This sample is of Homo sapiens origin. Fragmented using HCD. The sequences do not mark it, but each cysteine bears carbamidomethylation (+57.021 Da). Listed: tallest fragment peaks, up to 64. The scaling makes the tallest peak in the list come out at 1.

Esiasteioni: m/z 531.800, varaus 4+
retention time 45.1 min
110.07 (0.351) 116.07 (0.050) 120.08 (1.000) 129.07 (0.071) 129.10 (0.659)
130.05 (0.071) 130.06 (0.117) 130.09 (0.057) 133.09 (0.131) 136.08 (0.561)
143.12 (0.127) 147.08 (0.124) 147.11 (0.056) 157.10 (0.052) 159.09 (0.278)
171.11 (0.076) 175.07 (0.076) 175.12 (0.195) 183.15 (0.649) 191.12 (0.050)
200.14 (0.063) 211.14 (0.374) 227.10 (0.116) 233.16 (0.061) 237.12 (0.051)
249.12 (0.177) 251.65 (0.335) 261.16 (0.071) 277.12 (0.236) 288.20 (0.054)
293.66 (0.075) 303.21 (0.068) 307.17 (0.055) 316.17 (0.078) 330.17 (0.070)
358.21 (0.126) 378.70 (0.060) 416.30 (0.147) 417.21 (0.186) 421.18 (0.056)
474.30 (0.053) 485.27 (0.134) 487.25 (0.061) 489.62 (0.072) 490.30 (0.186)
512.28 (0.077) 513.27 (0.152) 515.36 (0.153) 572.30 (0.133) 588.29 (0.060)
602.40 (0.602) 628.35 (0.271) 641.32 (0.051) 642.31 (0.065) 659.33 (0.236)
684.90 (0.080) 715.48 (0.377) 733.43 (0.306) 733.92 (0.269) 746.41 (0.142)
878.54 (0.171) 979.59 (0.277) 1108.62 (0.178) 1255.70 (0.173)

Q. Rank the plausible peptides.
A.
* SSKNLEPLFETYLSVLRK (prob. 99%)

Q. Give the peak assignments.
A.
immonium F 120.08
y1-H2O+ 129.10
PL-CO internal 183.15
y5+ 602.40
immonium Y 136.08
y6+ 715.48
PL internal 211.14
y8+ 979.59
y10++ 628.35
FE internal 277.12
b6+ 659.33
b4+ 417.21
y8++ 490.30
y9+ 1108.62
FE-CO internal 249.12
y10+ 1255.70
y7+ 878.54
y4+ 515.36
b5-NH3+ 513.27
y3+ 416.30
KNLE internal 485.27
PLF internal 358.21
a2+ 147.08
EP internal 227.10
y11++ 684.90
b5-H2O+ 512.28
b2+ 175.07
LF internal 261.16
b6++ 330.17
y2+ 303.21
b6-NH3+ 642.31
y3-NH3++ 200.14
LF-CO internal 233.16
b7++ 378.70
y1-NH3+ 130.09
y1+ 147.11
b6-H2O+ 641.32

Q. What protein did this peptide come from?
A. Keratin, type II cytoskeletal 4 (KRT4, P19013), residues 180 to 197.

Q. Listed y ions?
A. y1, y2, y3, y4, y5, y6, y7, y8, y9, y10 and y11.

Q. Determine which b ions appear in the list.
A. b2, b4, b6 and b7.

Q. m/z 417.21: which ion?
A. m/z: 417.21 | Ion: b4+ | Description: the first 4 residues (SSKN), charge 1+